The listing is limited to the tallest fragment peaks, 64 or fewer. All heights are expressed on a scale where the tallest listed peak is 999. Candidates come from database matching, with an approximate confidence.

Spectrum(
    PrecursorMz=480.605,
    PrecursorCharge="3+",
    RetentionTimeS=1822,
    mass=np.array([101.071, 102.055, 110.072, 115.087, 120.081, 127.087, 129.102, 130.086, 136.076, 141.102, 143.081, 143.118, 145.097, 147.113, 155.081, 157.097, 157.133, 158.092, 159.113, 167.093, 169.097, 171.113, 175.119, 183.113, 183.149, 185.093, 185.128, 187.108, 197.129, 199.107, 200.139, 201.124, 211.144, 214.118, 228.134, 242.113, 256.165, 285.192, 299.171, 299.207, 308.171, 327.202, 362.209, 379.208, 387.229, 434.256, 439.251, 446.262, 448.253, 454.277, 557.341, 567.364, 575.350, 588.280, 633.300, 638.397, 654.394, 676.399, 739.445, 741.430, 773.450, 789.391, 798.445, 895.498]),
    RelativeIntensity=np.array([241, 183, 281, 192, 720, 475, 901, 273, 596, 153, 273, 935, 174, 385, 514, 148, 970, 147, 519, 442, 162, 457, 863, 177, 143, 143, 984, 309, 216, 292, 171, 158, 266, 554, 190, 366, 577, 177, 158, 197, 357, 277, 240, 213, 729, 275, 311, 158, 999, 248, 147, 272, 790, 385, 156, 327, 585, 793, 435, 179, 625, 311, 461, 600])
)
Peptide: C[Carbamidomethyl]KELGITALH[Carbamidomethyl]IK (0.35)
Peak labels: Imm-E = 102.055, Imm-H = 110.072, y1-18 = 129.102, y1-17 = 130.086, y1 = 147.113, y3 = 454.277, y4 = 567.364, b5 = 588.280, y5 = 638.397, y6 = 739.445

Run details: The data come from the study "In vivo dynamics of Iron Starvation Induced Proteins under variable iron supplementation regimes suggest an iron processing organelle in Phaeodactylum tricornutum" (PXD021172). Taxon: Phaeodactylum tricornutum. Conditions of this sample: material: cells. The peptides result from digestion with trypsin. Mass spectrometer used: Q Exactive Plus.